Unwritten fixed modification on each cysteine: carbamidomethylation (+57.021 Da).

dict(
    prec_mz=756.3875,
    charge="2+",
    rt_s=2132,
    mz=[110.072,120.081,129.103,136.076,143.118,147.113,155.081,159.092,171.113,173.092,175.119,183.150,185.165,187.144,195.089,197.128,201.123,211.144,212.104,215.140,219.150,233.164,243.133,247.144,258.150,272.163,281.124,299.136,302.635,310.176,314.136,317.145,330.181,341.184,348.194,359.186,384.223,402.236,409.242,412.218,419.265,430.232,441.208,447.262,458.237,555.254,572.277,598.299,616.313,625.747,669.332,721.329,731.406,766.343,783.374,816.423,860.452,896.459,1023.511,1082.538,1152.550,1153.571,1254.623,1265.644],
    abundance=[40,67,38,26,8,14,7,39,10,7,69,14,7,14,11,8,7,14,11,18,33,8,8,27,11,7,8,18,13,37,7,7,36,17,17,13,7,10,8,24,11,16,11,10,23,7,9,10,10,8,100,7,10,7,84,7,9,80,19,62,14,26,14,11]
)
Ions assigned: 175.119 [y1], 731.406 [y6], 860.452 [y7], 1023.511 [y8], 1152.550 [y9], 1265.644 [y10], 247.144 [b2], 219.150 [a2], 120.081 [imm F], 136.076 [imm Y]
Top hit: VFLEYEQELSVR, probability 0.90
Calculated monoisotopic mass: 1510.7668 Da; Error: -4.2 ppm; Share of listed intensity explained: 22%; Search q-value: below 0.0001; Taxon: Echinococcus multilocularis

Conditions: Sample organism: Echinococcus multilocularis. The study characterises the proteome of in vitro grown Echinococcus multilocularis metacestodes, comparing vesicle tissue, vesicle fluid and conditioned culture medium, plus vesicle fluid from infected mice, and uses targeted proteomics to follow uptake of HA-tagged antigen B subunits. Recorded for this sample: material: metacestode vesicle tissue; method: nanoLC C18, Q Exactive, data-dependent label-free. Digested with trypsin. Fragmented using HCD.